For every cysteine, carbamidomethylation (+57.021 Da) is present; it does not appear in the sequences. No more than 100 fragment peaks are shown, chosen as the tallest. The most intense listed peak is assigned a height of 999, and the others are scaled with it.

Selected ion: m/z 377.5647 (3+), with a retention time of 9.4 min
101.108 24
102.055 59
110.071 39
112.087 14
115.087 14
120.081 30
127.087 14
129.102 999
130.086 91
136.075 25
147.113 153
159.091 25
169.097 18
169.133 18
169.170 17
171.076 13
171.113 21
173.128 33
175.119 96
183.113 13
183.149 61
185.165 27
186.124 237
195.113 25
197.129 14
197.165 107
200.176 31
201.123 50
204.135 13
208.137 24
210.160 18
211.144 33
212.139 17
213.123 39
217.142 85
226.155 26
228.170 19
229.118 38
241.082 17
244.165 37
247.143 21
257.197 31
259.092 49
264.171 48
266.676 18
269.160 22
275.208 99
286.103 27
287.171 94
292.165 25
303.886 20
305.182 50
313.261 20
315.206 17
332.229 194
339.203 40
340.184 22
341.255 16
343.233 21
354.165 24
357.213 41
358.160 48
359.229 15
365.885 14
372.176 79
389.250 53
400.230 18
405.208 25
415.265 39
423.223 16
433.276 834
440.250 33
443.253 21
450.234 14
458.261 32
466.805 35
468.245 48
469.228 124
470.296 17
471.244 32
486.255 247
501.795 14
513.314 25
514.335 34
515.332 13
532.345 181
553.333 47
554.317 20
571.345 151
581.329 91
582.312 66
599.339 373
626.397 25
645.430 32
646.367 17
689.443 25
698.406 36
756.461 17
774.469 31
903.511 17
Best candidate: KDLEISIKGK (medium, 75%) / other (very low, 25%)
Labelled peaks:
101.11 → a1
102.06 → immonium E
129.10 → y1-H2O
130.09 → y1-NH3
147.11 → y1
186.12 → y2-H2O
204.14 → y2
266.68 → y5 2+
315.21 → y3-NH3
332.23 → y3
339.20 → b3-H2O
340.18 → b3-NH3
357.21 → b3
358.16 → int. DLE
400.23 → b7 2+
458.26 → a4
468.25 → b4-H2O
469.23 → b4-NH3
471.24 → int. DLEI
486.26 → b4
501.80 → y9 2+
514.34 → y5-H2O
532.35 → y5
571.35 → a5
581.33 → b5-H2O
582.31 → b5-NH3
599.34 → b5
645.43 → y6
756.46 → y7-H2O
774.47 → y7

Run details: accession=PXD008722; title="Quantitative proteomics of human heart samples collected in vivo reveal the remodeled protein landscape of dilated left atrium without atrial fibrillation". The specimen is from Homo sapiens. Conditions of this sample: material: right atrium biopsy; clinical group: mitral valve regurgitation; fraction: 9. Protein digestion was performed with trypsin. Spectra were recorded on Q Exactive using HCD fragmentation.